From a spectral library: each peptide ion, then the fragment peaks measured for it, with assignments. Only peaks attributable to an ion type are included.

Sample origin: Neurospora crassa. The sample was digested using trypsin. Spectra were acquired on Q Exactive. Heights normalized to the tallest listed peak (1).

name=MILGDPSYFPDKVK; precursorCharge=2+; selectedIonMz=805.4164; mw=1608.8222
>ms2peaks
104.054=0.099 imm. M,
129.103=0.139 y1-H2O,
130.087=0.027 y1-NH3,
136.076=0.043 imm. Y,
143.119=0.013 internal LG-CO,
147.114=0.060 y1,
157.097=0.029 internal PS-CO,
167.082=0.011 internal PS-H2O,
171.113=0.043 internal LG,
185.092=0.046 internal PS,
199.181=0.043 internal IL-CO,
213.088=0.030 internal DP,
217.137=1.000 a2,
227.176=0.013 internal IL,
228.171=0.012 y2-H2O,
244.130=0.014 internal DK,
245.132=0.347 b2,
246.181=0.036 y2,
286.141=0.113 internal LGD,
330.145=0.037 internal PSY-H2O,
341.183=0.171 internal PDK,
348.155=0.038 internal PSY,
358.216=0.039 b3,
374.277=0.055 y3,
399.224=0.010 internal ILGD,
440.253=0.095 internal PDKV,
488.251=0.032 internal FPDK,
495.224=0.042 internal PSYF,
530.267=0.012 b5,
540.791=0.063 y9^2,
568.346=0.014 y5-H2O,
586.357=0.261 y5,
707.302=0.012 internal PSYFPD,
733.423=0.099 y6,
896.487=0.055 y7,
983.518=0.062 y8,
1080.573=0.265 y9,
1252.620=0.048 y11
Probability correct: 99%

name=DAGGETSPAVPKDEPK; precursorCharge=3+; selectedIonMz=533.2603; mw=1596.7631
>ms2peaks
102.055=0.117 imm. E,
129.103=0.743 y1-H2O,
130.087=0.107 y1-NH3,
147.113=0.226 y1,
159.077=1.000 a2,
186.087=0.130 internal AGG,
187.072=0.470 b2,
226.155=0.141 y2-H2O,
244.093=0.107 b3,
244.167=0.248 y2,
256.130=0.100 internal SPA,
268.166=0.052 internal PAV,
355.197=0.122 y3-H2O,
396.263=0.102 internal AVPK,
470.225=0.150 y4-H2O,
490.776=0.192 y9^2,
695.370=0.057 y6-H2O,
713.384=0.761 y6,
883.484=0.059 y8,
980.539=0.260 y9
Probability correct: 99%